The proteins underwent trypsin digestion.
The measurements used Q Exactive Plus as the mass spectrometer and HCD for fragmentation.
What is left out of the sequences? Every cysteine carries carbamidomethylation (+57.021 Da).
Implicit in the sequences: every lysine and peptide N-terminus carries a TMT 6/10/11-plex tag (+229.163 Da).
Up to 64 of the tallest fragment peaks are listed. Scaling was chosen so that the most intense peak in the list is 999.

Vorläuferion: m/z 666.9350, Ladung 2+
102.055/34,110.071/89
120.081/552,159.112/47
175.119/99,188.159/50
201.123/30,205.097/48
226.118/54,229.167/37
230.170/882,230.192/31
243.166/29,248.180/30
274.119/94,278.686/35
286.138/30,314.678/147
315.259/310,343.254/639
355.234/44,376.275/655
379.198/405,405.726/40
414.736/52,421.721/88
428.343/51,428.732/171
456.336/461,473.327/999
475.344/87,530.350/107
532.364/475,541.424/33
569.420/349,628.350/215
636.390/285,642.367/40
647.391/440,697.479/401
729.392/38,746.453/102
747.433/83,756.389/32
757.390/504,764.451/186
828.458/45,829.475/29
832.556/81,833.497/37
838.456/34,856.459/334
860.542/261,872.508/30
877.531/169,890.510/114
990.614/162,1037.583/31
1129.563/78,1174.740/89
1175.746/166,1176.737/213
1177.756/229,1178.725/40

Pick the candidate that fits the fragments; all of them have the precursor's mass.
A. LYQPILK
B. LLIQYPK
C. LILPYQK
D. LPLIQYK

Answer B: LLIQYPK.

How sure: confident
Assignments: 376.28 [y1] | 473.33 [y2] | 636.39 [y3] | 764.45 [y4] | 877.53 [y5] | 990.61 [y6] | 343.25 [b1] | 456.34 [b2] | 569.42 [b3] | 697.48 [b4] | 860.54 [b5] | 315.26 [a1] | 428.34 [a2] | 541.42 [a3] | 355.23 [internal LIQ] | 230.17 [intact tag]